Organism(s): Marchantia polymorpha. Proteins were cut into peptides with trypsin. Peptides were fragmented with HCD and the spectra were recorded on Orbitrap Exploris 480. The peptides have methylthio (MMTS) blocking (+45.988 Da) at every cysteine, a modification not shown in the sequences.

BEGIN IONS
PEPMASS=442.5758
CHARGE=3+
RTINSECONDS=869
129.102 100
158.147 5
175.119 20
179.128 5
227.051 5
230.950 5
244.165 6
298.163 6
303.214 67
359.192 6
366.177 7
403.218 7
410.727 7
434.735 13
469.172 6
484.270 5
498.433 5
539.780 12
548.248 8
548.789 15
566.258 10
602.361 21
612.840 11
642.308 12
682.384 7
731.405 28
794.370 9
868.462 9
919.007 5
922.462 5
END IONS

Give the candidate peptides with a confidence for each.
#1 TKEVHEALDKR (0.99)

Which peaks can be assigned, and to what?
175.12: y1 | 298.16: b5++ | 303.21: y2 | 359.19: b3 | 366.18: int. EVH | 434.74: y7++ | 484.27: y8++ | 539.78: y9-H2O++ | 548.79: y9++ | 602.36: y5 | 612.84: y10++ | 731.41: y6 | 868.46: y7

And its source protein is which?
FRIGIDA-like protein (Mp_1g06900, A0AAF6AMD0), residues 76 to 86 (other genes whose proteins hold it: 1).

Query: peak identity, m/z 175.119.
It is y1 at m/z 175.119: the last residue (R), charge 1+.